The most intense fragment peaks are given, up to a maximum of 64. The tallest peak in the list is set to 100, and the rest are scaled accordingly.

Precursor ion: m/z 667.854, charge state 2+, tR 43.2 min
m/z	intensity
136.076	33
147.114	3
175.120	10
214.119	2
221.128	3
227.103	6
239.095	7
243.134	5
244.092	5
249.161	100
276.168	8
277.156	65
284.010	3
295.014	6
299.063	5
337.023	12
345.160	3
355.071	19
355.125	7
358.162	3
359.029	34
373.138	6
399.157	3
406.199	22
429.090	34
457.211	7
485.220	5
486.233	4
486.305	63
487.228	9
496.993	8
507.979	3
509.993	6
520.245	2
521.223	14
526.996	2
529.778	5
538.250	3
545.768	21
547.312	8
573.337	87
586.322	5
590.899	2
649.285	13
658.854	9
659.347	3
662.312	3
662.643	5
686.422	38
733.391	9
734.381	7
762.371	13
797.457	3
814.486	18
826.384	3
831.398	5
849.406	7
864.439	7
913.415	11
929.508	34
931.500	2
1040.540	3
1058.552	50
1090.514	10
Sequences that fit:
1. YLQ[Deamidated]DQLSPLTR, probability 99%
Modified residues: deamidation on Q3 | Intensity explained: 68% | Organism: Homo sapiens | Measured neutral mass: 1333.693 Da | Order not fixed by the main ion series: P8-L9
Annotated peaks:
136.08 Y immonium
175.12 y1
243.13 internal LQ[Deamidated]
244.09 internal DQ
249.16 a2
276.17 y2
277.16 b2
358.16 internal LQ[Deamidated]D
373.14 internal Q[Deamidated]DQ
406.20 b3
486.31 y4
521.22 b4
529.78 y9²⁺
573.34 y5
586.32 y10²⁺
649.29 b5
658.85 precursor-H2O²⁺
686.42 y6
762.37 b6
797.46 y7-NH3
814.49 y7
831.40 b7-H2O
849.41 b7
929.51 y8
1040.54 y9-H2O
1058.55 y9

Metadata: Species: Homo sapiens. Protease for the digest: trypsin. Fragmentation = HCD.